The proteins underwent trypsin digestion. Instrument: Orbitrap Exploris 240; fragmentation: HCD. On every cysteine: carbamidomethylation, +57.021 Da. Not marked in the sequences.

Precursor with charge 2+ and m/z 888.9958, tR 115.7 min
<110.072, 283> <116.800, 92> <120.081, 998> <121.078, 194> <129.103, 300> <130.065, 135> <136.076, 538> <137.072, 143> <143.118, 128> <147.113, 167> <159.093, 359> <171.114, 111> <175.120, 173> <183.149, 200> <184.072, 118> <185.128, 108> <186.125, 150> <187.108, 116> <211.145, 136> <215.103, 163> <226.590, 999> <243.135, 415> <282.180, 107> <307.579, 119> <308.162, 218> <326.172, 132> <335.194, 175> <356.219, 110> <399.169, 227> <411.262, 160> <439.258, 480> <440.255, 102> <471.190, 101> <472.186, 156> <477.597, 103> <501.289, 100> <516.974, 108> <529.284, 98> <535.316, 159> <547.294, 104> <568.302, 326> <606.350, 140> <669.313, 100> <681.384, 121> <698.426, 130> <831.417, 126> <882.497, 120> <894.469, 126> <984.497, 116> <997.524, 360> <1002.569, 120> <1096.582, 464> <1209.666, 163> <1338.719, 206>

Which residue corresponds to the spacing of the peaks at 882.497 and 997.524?
Measured gap 115.027 versus residue mass 115.027: a match to aspartate (D).

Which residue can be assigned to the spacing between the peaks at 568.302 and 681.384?
Taking the difference yields 113.082, in agreement with leucine or isoleucine (L/I), residue mass 113.084.

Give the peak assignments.
| m/z | ion |
|---|---|
| 147.113 | y1+ +K |
| 335.194 | y3+ +ST |
| 535.316 | y5+ +TV |
| 606.350 | y6+ +A |
| 882.497 | y8+ +YI |
| 997.524 | y9+ +D |
| 1338.719 | y12+ +ELV |
| 326.172 | b3+ +[Gln->pyro-Glu]-QTL |
| 439.258 | b4+ +L |
| 568.302 | b5+ +E |
| 681.384 | b6+ +L |
| 129.103 | y1-H2O+ |
| 308.162 | b3-H2O+ |
| 411.262 | a4+ |
| 356.219 | int(LLE) |
| 136.076 | immonium Y |

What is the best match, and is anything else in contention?
1. [Gln->pyro-Glu]-QTLLELVDYIATVSTK	99%